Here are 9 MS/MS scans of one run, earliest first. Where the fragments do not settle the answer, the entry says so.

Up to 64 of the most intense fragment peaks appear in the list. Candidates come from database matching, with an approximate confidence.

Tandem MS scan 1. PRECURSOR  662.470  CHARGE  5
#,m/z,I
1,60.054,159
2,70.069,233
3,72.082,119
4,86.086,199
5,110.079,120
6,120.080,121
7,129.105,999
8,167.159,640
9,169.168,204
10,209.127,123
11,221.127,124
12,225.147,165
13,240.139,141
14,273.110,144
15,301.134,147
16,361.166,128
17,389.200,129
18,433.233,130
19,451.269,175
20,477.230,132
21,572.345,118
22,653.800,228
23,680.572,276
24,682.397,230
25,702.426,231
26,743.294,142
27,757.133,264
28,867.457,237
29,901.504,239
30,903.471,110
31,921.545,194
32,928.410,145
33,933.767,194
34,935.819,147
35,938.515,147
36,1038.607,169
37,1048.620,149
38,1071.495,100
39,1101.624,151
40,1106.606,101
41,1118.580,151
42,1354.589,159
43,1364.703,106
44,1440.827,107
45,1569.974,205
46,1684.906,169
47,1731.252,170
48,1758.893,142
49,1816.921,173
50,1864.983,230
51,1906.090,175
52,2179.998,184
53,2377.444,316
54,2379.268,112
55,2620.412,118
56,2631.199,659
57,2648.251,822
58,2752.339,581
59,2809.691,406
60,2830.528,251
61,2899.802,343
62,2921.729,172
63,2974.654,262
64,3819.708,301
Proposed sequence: none found
Measured neutral mass: 3307.314 Da

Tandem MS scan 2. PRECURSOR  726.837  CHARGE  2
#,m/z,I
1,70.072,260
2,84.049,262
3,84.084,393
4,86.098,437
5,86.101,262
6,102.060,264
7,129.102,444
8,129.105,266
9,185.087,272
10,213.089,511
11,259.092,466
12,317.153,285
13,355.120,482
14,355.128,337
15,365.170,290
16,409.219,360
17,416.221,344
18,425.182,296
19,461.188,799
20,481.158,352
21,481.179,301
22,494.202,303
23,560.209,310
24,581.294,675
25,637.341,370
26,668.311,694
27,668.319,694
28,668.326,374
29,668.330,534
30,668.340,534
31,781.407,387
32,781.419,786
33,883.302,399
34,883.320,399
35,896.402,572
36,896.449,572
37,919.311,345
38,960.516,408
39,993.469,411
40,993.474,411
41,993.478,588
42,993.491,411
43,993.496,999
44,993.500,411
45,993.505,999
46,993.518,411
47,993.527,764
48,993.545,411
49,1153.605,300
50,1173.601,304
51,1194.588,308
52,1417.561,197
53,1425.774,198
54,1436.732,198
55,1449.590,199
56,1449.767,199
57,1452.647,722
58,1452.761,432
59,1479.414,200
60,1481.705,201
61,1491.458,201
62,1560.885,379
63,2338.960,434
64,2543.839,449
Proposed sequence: EENSPDISATRAY (almost certain, 99%)
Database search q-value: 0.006; Protein: Ubiquitin carboxyl-terminal hydrolase 37 (USP37, Q86T82); Measured neutral mass: 1451.659 Da
Fragment ions: 86.098 = imm(L/I), 259.092 = b2, 355.128 = b3-H2O, 409.219 = y3, 668.340 = y6, 781.419 = y7, 896.449 = y8, 993.500 = y9, 1194.588 = y11

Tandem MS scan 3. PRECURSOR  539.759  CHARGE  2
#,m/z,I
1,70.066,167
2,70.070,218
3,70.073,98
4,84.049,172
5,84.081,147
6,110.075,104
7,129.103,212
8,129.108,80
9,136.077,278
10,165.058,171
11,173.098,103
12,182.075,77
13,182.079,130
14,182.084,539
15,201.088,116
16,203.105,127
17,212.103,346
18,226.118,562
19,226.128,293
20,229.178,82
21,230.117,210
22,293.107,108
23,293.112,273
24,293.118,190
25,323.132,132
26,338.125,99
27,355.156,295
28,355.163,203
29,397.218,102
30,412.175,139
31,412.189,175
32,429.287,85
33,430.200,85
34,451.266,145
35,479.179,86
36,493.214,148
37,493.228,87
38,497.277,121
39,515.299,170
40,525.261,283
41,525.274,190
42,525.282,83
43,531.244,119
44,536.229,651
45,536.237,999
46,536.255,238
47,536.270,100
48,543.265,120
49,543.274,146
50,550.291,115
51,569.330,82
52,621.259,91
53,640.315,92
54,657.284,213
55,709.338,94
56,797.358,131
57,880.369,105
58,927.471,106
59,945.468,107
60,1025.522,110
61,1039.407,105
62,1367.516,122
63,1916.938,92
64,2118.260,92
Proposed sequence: AEQTLPQEY (highly likely, 85%)
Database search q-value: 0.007; Protein: Structural maintenance of chromosomes protein 5 (SMC5, Q8IY18); Measured neutral mass: 1077.503 Da
Fragment ions: 70.066 = imm(P), 136.077 = imm(Y), 182.079 = y1, 201.088 = b2, 293.112 = y2-H2O, 355.163 = PQE internal, 412.189 = b4-H2O, 430.200 = b4, 525.261 = b5-H2O, 531.244 = p-NH3++, 536.237 = y4, 543.274 = b5

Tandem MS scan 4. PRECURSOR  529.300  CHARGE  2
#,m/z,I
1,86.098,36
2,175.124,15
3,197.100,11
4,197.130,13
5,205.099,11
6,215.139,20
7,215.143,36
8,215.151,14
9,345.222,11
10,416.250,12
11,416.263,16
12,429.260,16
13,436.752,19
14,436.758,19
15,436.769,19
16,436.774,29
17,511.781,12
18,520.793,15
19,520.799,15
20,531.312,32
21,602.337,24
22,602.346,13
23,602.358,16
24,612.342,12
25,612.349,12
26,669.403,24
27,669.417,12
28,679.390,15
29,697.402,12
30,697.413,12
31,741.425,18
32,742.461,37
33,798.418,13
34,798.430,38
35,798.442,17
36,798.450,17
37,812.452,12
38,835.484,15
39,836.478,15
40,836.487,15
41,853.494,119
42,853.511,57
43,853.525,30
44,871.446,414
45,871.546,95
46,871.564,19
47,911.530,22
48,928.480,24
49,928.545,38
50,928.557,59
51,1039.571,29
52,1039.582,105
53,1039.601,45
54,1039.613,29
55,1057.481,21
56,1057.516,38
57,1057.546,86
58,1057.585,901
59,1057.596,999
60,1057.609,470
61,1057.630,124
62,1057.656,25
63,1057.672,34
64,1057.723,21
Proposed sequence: ELGRAGIRW (highly likely, 90%)
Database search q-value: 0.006; Protein: Protein-lysine N-methyltransferase EEF2KMT (EEF2KMT, Q96G04); Measured neutral mass: 1056.585 Da
Fragment ions: 86.098 = imm(L/I), 205.099 = y1, 215.139 = a2, 520.793 = p-NH3++, 531.312 = y4, 602.337 = y5, 669.403 = a7, 679.390 = b7-H2O, 697.402 = b7, 741.425 = y6-NH3, 798.442 = y7-NH3, 835.484 = b8-H2O, 836.478 = b8-NH3, 836.487 = b8-H2O isotope, 853.494 = b8, 911.530 = y8-NH3, 928.545 = y8, 1057.596 = p

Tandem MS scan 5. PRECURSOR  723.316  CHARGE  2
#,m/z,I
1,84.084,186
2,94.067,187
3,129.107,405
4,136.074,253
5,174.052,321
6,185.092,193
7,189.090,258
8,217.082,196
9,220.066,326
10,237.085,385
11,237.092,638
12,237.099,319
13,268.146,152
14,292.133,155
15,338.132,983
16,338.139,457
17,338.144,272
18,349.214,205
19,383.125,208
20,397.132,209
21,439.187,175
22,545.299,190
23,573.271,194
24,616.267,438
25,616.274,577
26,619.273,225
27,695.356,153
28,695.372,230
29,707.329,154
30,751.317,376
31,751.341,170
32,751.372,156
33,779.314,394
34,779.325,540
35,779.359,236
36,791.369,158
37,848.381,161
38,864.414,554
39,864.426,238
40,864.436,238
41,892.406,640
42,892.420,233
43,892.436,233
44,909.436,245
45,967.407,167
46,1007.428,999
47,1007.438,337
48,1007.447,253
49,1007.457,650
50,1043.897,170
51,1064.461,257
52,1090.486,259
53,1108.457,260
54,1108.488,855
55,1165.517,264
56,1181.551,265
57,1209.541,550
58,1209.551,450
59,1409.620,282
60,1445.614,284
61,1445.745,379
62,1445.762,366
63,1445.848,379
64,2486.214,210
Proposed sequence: no reliable match
Measured neutral mass: 1444.617 Da

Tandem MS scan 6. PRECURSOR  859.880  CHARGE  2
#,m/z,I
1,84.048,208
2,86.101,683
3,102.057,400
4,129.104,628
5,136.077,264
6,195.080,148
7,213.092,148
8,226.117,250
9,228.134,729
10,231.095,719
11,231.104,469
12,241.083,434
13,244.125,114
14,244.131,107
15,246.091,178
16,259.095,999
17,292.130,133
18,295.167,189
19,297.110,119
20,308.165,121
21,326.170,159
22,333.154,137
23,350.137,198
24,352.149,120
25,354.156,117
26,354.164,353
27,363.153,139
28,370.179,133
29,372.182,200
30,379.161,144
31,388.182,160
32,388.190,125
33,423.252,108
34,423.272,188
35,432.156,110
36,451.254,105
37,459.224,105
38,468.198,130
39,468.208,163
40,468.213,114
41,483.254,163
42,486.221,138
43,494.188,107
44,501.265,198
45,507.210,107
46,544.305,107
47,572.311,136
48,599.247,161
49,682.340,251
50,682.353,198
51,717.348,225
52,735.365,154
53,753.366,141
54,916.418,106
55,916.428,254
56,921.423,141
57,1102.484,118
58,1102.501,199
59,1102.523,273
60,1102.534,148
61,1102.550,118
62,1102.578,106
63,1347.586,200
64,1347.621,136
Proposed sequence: EEINMGEYAGSDKLY (highly likely, 90%)
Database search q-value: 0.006; Protein: DENN domain-containing protein 1A (DENND1A, Q8TEH3); Measured neutral mass: 1717.745 Da
Fragment ions: 136.077 = imm(Y), 231.095 = a2, 241.083 = b2-H2O, 259.095 = b2, 292.130 = YAG internal, 295.167 = y2, 350.137 = GEY internal, 354.164 = b3-H2O, 372.182 = b3, 379.161 = YAGS internal, 388.182 = GSDK internal, 423.252 = y3, 432.156 = NMGE internal, 468.208 = b4-H2O, 486.221 = b4, 599.247 = b5-H2O, 682.340 = y6, 735.365 = y7-H2O, 753.366 = y7, 916.428 = y8, 1102.501 = y10, 1347.586 = y12

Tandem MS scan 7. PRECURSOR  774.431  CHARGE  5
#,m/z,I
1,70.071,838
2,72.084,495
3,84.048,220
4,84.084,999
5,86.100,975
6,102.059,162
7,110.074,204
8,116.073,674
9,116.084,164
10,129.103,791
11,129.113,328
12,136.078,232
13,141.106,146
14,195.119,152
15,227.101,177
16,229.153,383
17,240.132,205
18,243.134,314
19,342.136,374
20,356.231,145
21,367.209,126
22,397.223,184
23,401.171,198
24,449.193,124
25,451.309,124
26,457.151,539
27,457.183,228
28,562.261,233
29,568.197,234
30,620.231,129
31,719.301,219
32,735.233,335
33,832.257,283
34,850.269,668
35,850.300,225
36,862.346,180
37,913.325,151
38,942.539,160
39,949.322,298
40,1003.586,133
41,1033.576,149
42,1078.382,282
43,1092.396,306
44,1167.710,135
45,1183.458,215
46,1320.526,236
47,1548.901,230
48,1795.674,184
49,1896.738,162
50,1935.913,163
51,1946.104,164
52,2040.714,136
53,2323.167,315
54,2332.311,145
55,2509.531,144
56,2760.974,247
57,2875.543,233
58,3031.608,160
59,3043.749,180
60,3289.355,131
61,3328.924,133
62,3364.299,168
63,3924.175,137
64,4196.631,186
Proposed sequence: unidentified
Measured neutral mass: 3867.119 Da

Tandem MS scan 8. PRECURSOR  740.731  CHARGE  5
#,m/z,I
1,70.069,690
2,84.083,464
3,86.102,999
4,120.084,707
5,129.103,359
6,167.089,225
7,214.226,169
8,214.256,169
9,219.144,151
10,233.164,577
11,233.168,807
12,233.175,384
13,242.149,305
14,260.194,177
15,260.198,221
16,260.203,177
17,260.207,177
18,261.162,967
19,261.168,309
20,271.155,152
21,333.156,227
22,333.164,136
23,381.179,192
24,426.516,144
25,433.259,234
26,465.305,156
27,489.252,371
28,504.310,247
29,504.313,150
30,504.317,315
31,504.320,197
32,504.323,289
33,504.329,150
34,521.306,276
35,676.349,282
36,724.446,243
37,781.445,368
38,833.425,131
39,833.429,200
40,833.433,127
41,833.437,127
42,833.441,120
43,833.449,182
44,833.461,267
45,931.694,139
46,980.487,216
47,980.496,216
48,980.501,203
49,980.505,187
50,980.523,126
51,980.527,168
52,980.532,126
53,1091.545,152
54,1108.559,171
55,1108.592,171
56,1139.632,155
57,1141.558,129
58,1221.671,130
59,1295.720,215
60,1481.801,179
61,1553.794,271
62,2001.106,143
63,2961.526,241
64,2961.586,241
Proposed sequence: no peptide assigned
Measured neutral mass: 3698.619 Da

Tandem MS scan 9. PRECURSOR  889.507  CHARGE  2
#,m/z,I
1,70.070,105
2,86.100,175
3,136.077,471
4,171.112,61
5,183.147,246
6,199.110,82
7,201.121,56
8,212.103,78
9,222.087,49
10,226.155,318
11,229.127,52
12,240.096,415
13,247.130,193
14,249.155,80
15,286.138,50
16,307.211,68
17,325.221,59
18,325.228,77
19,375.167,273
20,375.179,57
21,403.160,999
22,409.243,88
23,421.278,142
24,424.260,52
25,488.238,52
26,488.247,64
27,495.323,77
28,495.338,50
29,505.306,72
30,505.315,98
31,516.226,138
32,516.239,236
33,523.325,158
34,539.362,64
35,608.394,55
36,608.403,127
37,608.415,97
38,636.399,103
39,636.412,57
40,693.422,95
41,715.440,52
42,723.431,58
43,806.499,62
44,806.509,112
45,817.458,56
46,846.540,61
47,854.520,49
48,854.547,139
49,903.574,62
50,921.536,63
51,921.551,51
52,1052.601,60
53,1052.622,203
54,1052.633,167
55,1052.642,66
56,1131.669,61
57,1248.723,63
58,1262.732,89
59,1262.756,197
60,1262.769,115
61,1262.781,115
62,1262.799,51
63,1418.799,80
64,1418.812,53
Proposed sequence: [Gln->pyro-Glu]-QQYLPLPTPKVIGIDL (highly likely, 90%)
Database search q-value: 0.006; Protein: Heat shock 70 kDa protein 13 (HSPA13, P48723); Measured neutral mass: 1776.999 Da
Fragment ions: 136.077 = imm(Y), 171.112 = IG internal, 212.103 = a2, 222.087 = b2-H2O, 226.155 = PK internal, 240.096 = b2, 247.130 = y2, 286.138 = GID internal, 325.221 = PKV internal, 375.167 = a3, 403.160 = b3, 409.243 = PLPT internal, 421.278 = LPLP internal, 488.247 = a4, 516.239 = b4, 523.325 = PTPKV internal, 608.415 = PKVIGI internal, 854.547 = y8, 1052.633 = y10, 1248.723 = b11, 1262.769 = y12, 1418.799 = b13

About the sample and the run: The analysed material came from Homo sapiens. Non-denaturing cell lysis, MHC class I immunoaffinity purification with pan-HLA class I antibody W6/32, acid elution of peptides, fractionation into 9 peptide pools per line; DDA on a SCIEX TripleTOF 5600+. Recorded for this sample: strain: LCL 721.220; material: B-lymphoblast cell line; genotype: HLA-B*44:02 with tapasin; extract: MHC class I immunoaffinity purified peptides, acid eluted; fraction: 8. Take into account that no protease digestion was applied to these peptides. Which instrument? TripleTOF 5600.